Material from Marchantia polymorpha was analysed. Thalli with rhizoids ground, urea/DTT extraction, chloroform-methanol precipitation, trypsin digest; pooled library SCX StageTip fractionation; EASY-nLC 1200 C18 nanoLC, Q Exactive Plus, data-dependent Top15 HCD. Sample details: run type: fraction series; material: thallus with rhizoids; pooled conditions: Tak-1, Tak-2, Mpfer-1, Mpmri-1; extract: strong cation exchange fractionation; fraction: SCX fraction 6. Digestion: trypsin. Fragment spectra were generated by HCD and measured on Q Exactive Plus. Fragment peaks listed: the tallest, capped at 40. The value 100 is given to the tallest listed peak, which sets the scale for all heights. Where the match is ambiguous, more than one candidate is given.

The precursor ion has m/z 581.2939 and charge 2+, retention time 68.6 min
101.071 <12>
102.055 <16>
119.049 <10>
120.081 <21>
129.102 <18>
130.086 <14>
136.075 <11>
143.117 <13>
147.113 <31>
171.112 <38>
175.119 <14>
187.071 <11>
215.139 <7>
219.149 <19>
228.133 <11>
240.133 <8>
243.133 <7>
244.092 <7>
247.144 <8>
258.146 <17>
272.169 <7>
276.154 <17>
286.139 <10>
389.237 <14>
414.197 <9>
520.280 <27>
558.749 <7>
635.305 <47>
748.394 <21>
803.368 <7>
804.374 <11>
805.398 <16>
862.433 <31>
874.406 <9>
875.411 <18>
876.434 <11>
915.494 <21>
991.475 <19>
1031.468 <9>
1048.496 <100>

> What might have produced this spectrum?
IGENLDMLEK (confidence 99%)

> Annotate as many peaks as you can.
y1 at 147.113; y2 at 276.154; y3 at 389.237; y4 at 520.280; y5 at 635.305; y6 at 748.394; y7 at 862.433; y8 at 991.475; y9 at 1048.496; b2 at 171.112; b4 at 414.197; y1-H2O at 129.102; y1-NH3 at 130.086; y2-H2O at 258.146; y9-NH3 at 1031.468; a2 at 143.117; internal-GE at 187.071; internal-LE-CO at 215.139; internal-NL at 228.133; internal-LE at 243.133; internal-EN at 244.092; imm. E at 102.055